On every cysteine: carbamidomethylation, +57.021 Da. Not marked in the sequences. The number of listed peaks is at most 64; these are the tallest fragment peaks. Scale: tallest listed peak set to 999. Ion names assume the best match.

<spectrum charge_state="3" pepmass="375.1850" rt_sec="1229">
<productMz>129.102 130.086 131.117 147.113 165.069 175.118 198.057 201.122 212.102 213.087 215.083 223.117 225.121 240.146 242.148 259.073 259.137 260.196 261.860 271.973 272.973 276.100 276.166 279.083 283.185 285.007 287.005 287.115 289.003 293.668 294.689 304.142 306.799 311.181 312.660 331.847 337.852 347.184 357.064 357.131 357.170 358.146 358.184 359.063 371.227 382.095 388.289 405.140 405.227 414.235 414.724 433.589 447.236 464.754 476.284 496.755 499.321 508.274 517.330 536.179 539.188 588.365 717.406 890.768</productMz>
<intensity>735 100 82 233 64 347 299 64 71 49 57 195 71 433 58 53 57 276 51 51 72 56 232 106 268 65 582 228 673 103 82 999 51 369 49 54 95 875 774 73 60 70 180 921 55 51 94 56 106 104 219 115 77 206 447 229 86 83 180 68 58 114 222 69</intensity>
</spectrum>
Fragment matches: 129.102 [y(1)-H2O]; 130.086 [y(1)-NH3]; 147.113 [y(1)]; 215.083 [b(2)-CH4SO]; 260.196 [y(2)]; 279.083 [b(2)]; 294.689 [y(5)++]; 388.289 [y(3)]; 414.235 [y(7)-H2O++]; 414.724 [y(7)-NH3++]; 464.754 [y(8)-CH4SO++]; 496.755 [y(8)++]; 499.321 [y(4)-H2O]; 517.330 [y(4)]; 536.179 [b(4)]; 588.365 [y(5)]; 717.406 [y(6)]
First choice: MM[Oxidation]QEAEKLK [90%]; alternatively M[Oxidation]MQEAEKLK [5%]
Elemental formula: C46H82N12O16S2
Calculated monoisotopic mass: 1122.5413 Da
Mass error: -7.2 ppm
Intensity explained: 24%
Taxon: Homo sapiens
Precursor neutral mass: 1122.533 Da

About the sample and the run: organism=Homo sapiens. The protein sample was treated with trypsin for digestion. Peptide fragmentation: HCD.